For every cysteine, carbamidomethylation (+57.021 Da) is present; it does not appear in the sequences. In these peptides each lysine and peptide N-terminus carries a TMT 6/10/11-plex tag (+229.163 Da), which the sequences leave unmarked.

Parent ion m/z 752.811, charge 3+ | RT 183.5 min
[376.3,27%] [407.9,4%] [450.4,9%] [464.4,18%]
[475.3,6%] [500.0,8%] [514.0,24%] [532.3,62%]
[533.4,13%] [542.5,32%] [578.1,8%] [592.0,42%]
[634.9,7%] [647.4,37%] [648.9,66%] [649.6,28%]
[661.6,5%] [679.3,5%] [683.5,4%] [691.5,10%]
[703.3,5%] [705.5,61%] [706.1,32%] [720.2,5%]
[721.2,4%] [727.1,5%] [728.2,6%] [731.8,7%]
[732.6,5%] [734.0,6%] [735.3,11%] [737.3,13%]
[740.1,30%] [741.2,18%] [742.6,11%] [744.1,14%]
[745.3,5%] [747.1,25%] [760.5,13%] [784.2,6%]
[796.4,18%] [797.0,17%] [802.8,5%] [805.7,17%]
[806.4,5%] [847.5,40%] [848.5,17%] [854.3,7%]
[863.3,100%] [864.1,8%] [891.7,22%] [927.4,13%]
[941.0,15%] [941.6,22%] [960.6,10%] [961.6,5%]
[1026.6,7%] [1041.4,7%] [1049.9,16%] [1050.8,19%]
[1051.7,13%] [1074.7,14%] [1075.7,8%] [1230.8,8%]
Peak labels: y1 +K (376.3); y2 +V (475.3); y3 +G (532.3); y4 +D (647.4); y5 +L (760.5); y6 +S (847.5); y7 +L (960.6); y8 +N (1074.7); y10 +GV (1230.8); b4++ (407.9); b5++ +L (464.4); b6 +V (1026.6); b6++ (514.0); b7++ +G (542.5); b8++ +V (592.0); b9++ +N (648.9); b10++ +L (705.5); b12++ +SL (805.7); b13++ +D (863.3); b14++ +G (891.7); b15++ +V (941.0); b11-H2O++ (740.1); b4-H2O or b12-H2O++ (796.4); parent-H2O+++ (747.1); y3 13C (533.4); y6 13C (848.5); y7 13C (961.6); y8 13C (1075.7)
Possible sequences:
1. GKLGLVGVNLSLDGVK | 99%
Mods: only the fixed ones
Formula: C94[13C]12H185N22[15N]3O27
Calculated mass: 2255.4185 Da
Bond coverage: 12 of 15
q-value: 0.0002
Protein match: ATP-citrate synthase (Acly, P16638)
Protein's organism: Rattus norvegicus
Observed mass: 2255.411 Da
Stretches of unproven order: G1-G4

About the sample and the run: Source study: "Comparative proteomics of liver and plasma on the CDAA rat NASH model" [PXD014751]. Biological source: Rattus norvegicus. Sample conditions: strain: Han Wistar (RjHan:WI); time: 12 weeks on diet; diet: CDAA and CSAA animals mixed in one TMT plex. Digestion: trypsin. The fragmentation method was CID, and the measurements were made on Orbitrap Fusion Lumos. MS2 resolution: low (0.5 m/z tolerance).